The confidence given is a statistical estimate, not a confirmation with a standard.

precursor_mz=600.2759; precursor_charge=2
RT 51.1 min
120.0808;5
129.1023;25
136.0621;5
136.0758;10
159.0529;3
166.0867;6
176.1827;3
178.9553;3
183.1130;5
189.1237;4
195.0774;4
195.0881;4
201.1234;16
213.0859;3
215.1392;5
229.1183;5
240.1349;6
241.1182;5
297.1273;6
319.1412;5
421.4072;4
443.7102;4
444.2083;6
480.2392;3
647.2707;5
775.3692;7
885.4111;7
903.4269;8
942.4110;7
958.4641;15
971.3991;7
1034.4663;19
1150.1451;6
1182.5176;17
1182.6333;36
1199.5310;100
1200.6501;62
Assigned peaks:
166.0867 → y1
297.1273 → y2
942.4110 → y7
647.2707 → b5
775.3692 → b6
903.4269 → b7
1034.4663 → b8
240.1349 → b2-H2O
241.1182 → b2-NH3
885.4111 → b7-H2O
120.0808 → immonium F
Proposed sequence: KEEEMKQMF (0.99)
Modifications: none | Elemental formula: C51H82N12O17S2 | Precursor error: +0.8 ppm | Backbone bonds with an ion: 5 of 8 | Taxon: Homo sapiens | Observed mass: 1198.537 Da

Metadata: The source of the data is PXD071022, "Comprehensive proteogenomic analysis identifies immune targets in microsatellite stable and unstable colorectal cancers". Sample from Homo sapiens. Conditions of this sample: material: primary tumor tissue (large intestine); clinical group: colorectal adenocarcinoma; extract: HLA class I peptides (W6/32 immunoprecipitation). These peptides were analyzed without prior protease digestion. MS/MS acquired on Orbitrap Ascend.